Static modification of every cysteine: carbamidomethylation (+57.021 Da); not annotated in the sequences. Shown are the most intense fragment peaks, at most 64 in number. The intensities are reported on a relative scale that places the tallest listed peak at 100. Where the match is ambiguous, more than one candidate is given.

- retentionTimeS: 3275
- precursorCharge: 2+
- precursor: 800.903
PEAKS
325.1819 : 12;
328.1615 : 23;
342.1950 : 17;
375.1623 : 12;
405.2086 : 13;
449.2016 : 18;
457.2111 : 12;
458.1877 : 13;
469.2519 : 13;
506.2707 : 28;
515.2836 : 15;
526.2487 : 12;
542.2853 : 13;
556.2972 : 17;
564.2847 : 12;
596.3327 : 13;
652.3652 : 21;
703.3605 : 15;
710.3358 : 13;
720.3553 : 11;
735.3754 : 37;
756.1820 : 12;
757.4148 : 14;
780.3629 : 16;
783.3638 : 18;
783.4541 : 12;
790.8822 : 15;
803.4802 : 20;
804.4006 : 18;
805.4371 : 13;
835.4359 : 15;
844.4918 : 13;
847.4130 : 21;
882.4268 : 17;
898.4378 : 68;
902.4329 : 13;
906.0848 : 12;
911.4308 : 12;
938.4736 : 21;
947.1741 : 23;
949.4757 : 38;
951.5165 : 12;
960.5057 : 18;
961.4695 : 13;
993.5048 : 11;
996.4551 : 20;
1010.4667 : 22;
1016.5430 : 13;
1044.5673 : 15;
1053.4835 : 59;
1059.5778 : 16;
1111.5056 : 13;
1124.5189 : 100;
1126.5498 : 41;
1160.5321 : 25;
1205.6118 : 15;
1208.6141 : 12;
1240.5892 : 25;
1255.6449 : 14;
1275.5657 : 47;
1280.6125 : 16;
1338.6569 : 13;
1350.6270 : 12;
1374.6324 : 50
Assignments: 506.2707 y4; 735.3754 y7; 898.4378 y8; 1160.5321 y10; 1275.5657 y11; 1374.6324 y12; 556.2972 b5; 703.3605 b6; 1240.5892 b11-H2O
Putative IDs: {"LIVDDFYSAAYAPR": "99%"}
Formula: C75H109N17O22; Theoretical neutral mass: 1599.7933 Da; Bond coverage: 7 of 13; Protein's organism: Arabidopsis thaliana; Precursor neutral mass: 1599.791 Da; Order not fixed by the main ion series: S8-A10, Y11-R14

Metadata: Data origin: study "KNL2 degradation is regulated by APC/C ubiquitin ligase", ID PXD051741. Organism: Arabidopsis thaliana. Enzymatic digestion was performed using trypsin. The instrument was maXis.